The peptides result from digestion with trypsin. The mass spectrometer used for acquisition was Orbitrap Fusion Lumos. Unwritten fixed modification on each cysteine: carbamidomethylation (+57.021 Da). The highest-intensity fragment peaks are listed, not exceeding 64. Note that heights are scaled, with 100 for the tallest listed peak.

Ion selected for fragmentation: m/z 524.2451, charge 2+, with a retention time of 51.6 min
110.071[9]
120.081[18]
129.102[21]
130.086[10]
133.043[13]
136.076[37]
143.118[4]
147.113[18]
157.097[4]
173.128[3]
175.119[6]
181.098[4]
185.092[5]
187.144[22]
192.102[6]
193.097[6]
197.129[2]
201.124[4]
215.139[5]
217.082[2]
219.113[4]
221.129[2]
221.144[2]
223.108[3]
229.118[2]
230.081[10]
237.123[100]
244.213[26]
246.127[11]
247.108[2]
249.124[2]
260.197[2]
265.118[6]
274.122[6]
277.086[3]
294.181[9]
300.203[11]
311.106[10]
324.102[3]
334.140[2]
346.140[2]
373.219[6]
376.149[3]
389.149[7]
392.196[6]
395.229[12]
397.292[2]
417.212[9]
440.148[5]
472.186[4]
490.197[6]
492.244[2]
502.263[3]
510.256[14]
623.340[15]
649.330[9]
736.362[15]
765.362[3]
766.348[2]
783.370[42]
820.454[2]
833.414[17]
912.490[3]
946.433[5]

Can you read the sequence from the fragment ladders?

With m/z 524.2451 and charge 2+, the precursor has a neutral mass of 1046.476 Da.

Reading from the C-terminal end, the y series starts at water plus a proton (19.018):
y1 147.113: +128.095 = K
y2 294.181: +147.068 = F
y3 395.229: +101.048 = T
y4 510.256: +115.027 = D
y5 623.340: +113.084 = L/I
y6 783.370: +160.030 = C(+57.02)
y7 946.433: +163.063 = Y
The last y ion falls 101.05 short of MH+, which corresponds to T

The sequence assigned to this spectrum is TYCIDTFK, and its computed mass is 1046.474 Da. Telling L from I takes more than these masses.

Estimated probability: 99%
Peak annotations: 237.123: a2, 783.370: y6, 136.076: imm(Y), 129.102: y1-H2O, 120.081: imm(F), 147.113: y1, 623.340: y5, 510.256: y4, 133.043: imm(C(cam)), 395.229: y3, 246.127: internal CI-CO, 130.086: y1-NH3, 294.181: y2, 389.149: internal CID, 265.118: b2, 274.122: internal CI, 490.197: internal CIDT, 946.433: y7, 201.124: internal ID-CO, 324.102: internal YC, 765.362: y6-H2O, 492.244: y4-H2O, 217.082: internal DT, 766.348: y6-NH3, 229.118: internal ID, 247.108: b2-H2O, 221.129: internal TF-CO, 249.124: internal TF